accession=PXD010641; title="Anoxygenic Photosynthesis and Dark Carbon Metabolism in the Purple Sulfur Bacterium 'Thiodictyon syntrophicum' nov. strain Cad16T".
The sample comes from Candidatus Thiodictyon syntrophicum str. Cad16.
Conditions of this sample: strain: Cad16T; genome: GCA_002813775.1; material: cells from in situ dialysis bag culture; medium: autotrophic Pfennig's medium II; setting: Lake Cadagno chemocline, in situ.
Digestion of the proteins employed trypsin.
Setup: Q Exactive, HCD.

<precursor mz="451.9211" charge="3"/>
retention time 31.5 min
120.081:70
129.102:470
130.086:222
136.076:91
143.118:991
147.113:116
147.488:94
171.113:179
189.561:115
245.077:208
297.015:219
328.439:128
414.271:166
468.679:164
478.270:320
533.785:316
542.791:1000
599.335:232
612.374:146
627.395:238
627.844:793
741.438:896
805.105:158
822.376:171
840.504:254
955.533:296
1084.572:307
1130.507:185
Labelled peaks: a2 (129.102) | y1-NH3 (130.086) | internal GI-CO (143.118) | y1 (147.113) | internal GI (171.113) | internal ED (245.077) | y4 (414.271) | y9++ (478.270) | y10-H2O++ (533.785) | y10++ (542.791) | y11++ (599.335) | y6 (627.395) | y12++ (627.844) | y7 (741.438) | y8 (840.504) | y9 (955.533) | y10 (1084.572)
Proposed sequence: VGIEDVNGRPAVK, probability 99%
Modified residues: none | Monoisotopic mass: 1352.7412 Da | Error: +0.2 ppm | Share of listed intensity explained: 82% | Backbone bonds with an ion: 9 of 12 | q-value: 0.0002 | Species: Candidatus Thiodictyon | Stretches of unproven order: G8-R9, P10-V12